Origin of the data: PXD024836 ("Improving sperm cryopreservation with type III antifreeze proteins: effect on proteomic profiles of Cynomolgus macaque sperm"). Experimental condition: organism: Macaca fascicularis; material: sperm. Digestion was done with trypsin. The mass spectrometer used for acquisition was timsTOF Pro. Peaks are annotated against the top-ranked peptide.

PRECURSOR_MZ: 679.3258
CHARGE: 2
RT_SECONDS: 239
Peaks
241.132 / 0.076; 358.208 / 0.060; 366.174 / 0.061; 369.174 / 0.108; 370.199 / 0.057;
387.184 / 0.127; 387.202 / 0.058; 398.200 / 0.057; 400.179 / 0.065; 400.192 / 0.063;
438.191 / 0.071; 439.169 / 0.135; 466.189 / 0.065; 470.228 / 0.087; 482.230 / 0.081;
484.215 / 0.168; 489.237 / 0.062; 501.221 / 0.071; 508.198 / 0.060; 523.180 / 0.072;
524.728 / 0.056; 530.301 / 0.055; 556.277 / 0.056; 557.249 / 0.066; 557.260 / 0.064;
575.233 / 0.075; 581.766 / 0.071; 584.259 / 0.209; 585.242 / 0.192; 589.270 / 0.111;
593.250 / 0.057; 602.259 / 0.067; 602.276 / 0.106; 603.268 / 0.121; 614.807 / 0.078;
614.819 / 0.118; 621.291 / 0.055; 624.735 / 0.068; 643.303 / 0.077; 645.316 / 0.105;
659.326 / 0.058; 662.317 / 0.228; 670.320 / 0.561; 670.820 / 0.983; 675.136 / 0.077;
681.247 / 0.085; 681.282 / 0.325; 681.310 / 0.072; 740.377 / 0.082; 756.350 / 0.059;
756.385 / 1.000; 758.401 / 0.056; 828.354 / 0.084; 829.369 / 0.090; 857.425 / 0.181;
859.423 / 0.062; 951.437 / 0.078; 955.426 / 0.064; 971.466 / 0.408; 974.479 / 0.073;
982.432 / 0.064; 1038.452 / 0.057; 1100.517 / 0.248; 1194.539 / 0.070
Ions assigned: 756.385 is y7, 670.820 is precursor-NH3 2+, 670.320 is precursor-H2O 2+, 971.466 is y9, 1100.517 is y10, 584.259 is b5-H2O, 585.242 is b5-NH3, 857.425 is y8, 387.184 is b3, 369.174 is b3-H2O, 602.276 is b5, 828.354 is b7, 614.807 is y11 2+, 681.310 is b6-H2O, 501.221 is b4, 1194.539 is b11-NH3, 982.432 is b9, 358.208 is y3-H2O, 659.326 is y6, 530.301 is y5
Match: EKENTPEGPTQK (99%)
Mods: none
Calculated monoisotopic mass: 1356.6521 Da
Mass error: -11.1 ppm
Backbone bonds with an ion: 8 of 11
Measured neutral mass: 1356.637 Da
Order taken from the database: G8-P9, T10-K12